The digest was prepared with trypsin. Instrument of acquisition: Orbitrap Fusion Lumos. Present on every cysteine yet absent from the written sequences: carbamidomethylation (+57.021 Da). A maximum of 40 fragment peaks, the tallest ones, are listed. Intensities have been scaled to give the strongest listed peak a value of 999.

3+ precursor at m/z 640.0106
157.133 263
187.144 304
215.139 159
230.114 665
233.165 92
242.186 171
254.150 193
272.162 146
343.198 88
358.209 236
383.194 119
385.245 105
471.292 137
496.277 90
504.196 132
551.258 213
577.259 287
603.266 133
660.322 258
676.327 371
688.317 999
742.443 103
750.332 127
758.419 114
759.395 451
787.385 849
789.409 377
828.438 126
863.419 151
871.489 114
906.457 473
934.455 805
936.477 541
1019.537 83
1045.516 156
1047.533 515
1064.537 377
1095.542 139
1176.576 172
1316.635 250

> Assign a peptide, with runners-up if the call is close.
ALNDHHVFLEGTLLKPN
Estimated probability: 0.99
Could also be: none in contention

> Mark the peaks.
688.32: b6, 787.39: b7, 934.46: b8, 230.11: y2, 1047.53: b9, 906.46: a8, 759.40: a7, 187.14: int(TL-28), 157.13: a2, 660.32: a6, 1316.64: b12-18, 358.21: y3, 551.26: b5, 254.15: int(GTL-18), 1176.58: b10, 242.19: int(LK), 215.14: int(TL), 272.16: int(GTL), 471.29: y4, 504.20: int(NDHH), 871.49: y8, 385.25: int(GTLL), 742.44: y7, 1019.54: a9

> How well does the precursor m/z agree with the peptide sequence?
The theoretical value, m/z 640.0109, yields a relative error of -0.5 ppm.

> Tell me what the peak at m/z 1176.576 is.
The annotation at m/z 1176.576 is b10, which stands for the first 10 residues (ALNDHHVFLE), charge 1+.